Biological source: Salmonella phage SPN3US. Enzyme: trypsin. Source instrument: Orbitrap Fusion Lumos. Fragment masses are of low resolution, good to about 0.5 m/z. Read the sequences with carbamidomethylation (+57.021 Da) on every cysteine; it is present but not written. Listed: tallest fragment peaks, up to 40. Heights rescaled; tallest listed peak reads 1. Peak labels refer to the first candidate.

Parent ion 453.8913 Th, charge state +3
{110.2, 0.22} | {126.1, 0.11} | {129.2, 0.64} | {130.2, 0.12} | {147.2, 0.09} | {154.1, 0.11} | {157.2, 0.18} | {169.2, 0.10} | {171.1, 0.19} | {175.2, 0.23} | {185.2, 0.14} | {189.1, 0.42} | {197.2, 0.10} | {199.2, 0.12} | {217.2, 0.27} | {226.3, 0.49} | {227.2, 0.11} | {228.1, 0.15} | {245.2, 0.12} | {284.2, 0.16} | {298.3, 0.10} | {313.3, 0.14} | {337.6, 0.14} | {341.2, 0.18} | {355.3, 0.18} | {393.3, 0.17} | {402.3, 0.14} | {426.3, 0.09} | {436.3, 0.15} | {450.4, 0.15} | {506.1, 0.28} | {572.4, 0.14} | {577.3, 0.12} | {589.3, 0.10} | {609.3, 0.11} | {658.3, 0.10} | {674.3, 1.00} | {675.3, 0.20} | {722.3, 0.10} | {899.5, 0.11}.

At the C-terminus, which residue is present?
Arginine (R)

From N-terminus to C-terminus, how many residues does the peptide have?
It has 12 residues.

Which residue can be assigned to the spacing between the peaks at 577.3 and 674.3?
It works out to 97.0, which fits proline (P) (residue mass 97.1).

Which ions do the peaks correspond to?
175.2 y1 +R; 393.3 y3 +MS; 197.2 y3(2+); 577.3 y5 +AL; 674.3 y6 +P; 899.5 y8 +PK; 450.4 y8(2+); 572.4 y10(2+) +DE; 217.2 b2 +SE; 157.2 y1-H2O; 245.2 y2-NH3; 199.2 b2-H2O; 189.1 a2; 675.3 y6 13C

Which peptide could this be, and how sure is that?
SEDEPKPALMSR
ID confidence: 0.99

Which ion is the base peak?
Identity of m/z 674.3: y6 - the last 6 residues (PALMSR), charge 1+.

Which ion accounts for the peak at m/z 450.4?
m/z 450.4 is labelled y8(2+), which refers to the last 8 residues (PKPALMSR), charge 2+.

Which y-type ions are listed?
y1, y3, y5, y6, y8 and y10.